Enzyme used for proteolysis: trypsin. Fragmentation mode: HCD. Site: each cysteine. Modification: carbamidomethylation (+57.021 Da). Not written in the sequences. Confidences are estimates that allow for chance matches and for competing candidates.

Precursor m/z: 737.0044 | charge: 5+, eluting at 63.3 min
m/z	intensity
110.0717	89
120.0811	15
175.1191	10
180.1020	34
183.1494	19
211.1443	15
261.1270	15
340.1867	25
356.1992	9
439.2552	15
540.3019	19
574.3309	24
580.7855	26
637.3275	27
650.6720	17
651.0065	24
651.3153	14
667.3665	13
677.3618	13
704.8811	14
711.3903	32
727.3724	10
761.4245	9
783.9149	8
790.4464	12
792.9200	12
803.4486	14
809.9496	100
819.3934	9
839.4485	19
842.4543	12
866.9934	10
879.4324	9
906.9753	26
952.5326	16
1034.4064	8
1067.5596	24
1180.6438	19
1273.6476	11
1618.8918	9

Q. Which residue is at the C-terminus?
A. Residue: arginine (R).

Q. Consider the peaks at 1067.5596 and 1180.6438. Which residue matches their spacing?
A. The two peaks differ by 113.0842; this matches leucine or isoleucine (L/I), residue mass 113.0841.

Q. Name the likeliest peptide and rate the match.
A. LM[+15.9949]LGHNHVQNLPTLVEHIPLEVLDLQHNALTR
ID confidence: 99%

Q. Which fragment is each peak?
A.
110.0717: imm(H)
175.1191: y1
183.1494: internal LP-CO
211.1443: internal LP
261.1270: b2
340.1867: internal PLE
356.1992: y6++
439.2552: internal PLEV
540.3019: y14+++
574.3309: y5
580.7855: b10++
637.3275: b11++
650.6720: b17+++
651.0065: b17+++ isotope
667.3665: internal PLEVLD
677.3618: internal PTLVEH
704.8811: y12++
711.3903: y6
727.3724: b13-H2O++
761.4245: y13++
783.9149: b14-H2O++
792.9200: b14++
803.4486: y21+++
809.9496: y14++
819.3934: b7
839.4485: y7
842.4543: b15++
906.9753: b16++
952.5326: y8
1067.5596: y9
1180.6438: y10
1273.6476: b11
1618.8918: y14

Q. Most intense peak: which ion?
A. You are looking at y14++ at m/z 809.9496, which corresponds to the last 14 residues (PLEVLDLQHNALTR), charge 2+.

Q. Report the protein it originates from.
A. PH domain leucine-rich repeat-containing protein phosphatase 2 (PHLPP2, Q6ZVD8), residues 553 to 584.